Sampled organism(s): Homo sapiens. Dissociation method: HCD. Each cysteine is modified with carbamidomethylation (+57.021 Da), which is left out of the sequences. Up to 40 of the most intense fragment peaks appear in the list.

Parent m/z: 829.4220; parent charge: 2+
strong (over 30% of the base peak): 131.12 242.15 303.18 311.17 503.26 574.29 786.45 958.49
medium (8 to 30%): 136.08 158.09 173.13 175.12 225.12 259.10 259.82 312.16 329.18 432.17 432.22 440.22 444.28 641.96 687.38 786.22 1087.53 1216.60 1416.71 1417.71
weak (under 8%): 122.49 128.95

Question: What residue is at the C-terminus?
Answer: R, arginine.

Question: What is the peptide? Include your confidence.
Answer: LQSIEEGDVLAAEQR
Confidence: secure, 99%

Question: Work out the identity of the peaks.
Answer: 175.12 -> y1; 303.18 -> y2; 432.22 -> y3; 503.26 -> y4; 574.29 -> y5; 687.38 -> y6; 786.45 -> y7; 958.49 -> y9; 1087.53 -> y10; 1216.60 -> y11; 1416.71 -> y13; 242.15 -> b2; 329.18 -> b3; 158.09 -> y1-NH3; 225.12 -> b2-NH3; 311.17 -> b3-H2O; 312.16 -> b3-NH3; 259.10 -> int EE; 1417.71 -> y13 isotope

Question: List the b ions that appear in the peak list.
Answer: b2 and b3.

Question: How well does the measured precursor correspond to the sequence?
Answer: Since the calculated m/z is 829.4232, the error works out to -1.5 ppm.